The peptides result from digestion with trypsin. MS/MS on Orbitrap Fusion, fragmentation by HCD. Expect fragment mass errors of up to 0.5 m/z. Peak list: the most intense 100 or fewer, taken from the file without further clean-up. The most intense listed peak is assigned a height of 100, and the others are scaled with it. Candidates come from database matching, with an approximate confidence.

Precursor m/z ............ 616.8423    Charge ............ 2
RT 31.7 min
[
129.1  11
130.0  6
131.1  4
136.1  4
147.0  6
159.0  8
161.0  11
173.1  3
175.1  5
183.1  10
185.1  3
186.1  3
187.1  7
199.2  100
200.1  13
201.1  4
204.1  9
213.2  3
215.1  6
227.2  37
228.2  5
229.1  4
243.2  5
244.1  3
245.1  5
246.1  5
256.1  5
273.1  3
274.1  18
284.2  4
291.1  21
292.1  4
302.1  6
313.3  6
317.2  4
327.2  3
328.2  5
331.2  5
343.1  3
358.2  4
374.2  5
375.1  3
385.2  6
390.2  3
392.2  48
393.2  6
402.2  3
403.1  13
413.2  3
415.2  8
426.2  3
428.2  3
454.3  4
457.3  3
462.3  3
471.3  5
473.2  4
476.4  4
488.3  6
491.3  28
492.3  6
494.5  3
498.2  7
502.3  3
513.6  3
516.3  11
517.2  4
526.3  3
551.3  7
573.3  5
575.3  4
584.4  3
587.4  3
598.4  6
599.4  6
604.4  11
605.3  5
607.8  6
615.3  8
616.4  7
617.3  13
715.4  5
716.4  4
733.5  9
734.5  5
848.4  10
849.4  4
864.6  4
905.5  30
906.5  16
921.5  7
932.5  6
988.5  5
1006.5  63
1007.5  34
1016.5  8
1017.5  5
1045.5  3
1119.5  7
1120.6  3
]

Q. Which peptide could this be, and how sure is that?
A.
#1 LLTGDEIVTSGK (confidence 0.99)

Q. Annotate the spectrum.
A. 129.1: y1-H2O; 147.0: y1; 187.1: y2-NH3; 199.2: a2; 204.1: y2; 227.2: b2; 274.1: y3-NH3; 291.1: y3; 328.2: b3; 374.2: y4-H2O; 385.2: b4; 392.2: y4; 393.2: y4 13C; 473.2: y5-H2O; 491.3: y5; 492.3: y5 13C; 604.4: y6; 605.3: y6 13C; 715.4: y7-H2O; 733.5: y7; 734.5: y7 13C; 848.4: y8; 849.4: y8 13C; 905.5: y9; 906.5: y9 13C; 988.5: y10-H2O; 1006.5: y10; 1007.5: y10 13C; 1119.5: y11; 1120.6: y11 13C

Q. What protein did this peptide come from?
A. ABC transporter domain-containing protein (A0A8D0NMV1), residues 1395 to 1406; the same sequence is also encoded elsewhere (other genes: 42).

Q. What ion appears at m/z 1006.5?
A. The peak at m/z 1006.5 belongs to y10, i.e. the last 10 residues (TGDEIVTSGK), charge 1+.

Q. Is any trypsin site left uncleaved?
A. There are none.